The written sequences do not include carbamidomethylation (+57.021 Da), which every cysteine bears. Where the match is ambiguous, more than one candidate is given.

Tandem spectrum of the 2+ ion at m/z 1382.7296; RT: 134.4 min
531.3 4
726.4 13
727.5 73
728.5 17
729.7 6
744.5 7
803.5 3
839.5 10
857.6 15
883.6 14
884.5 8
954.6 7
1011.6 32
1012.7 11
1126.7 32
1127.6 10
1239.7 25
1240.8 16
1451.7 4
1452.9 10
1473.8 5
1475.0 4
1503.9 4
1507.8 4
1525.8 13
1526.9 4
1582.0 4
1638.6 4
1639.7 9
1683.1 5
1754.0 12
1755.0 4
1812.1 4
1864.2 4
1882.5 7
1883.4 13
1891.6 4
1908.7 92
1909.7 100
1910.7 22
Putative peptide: EGSLDLEIPETELVIDGAGVPVDIQR
Estimated probability: 90%
Other candidates: n/a
Calculated monoisotopic mass: 2763.4178 Da; Cleavages seen: 8 of 25; Protein's organism: Bdellovibrio bacteriovorus
Identified fragments: y6 727.5; y10 1011.6; y11 1126.7; y12 1239.7; y6 iso1 728.5; y12 iso1 1240.8; b8 857.6; y8 883.6; b14 1525.8; b7-H2O 726.4; b16 1754.0; y10 iso1 1012.7; y11 iso1 1127.6; b8-H2O 839.5; y8 iso1 884.5; b7 744.5; b18-H2O 1864.2; b16 iso1 1755.0; b14-H2O 1507.8; b14 iso1 1526.9; y4 531.3

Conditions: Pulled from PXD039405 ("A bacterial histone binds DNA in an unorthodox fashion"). Experimental condition: organism: Bdellovibrio bacteriovorus; material: cells; extract: sucrose gradient top fraction (soluble cytosolic proteins); method: LTQ Orbitrap Velos, CID, 120 min stepped gradient. The digestion used trypsin. Spectra were acquired by CID fragmentation. Fragments were measured at unit resolution, so match them within 0.5 m/z.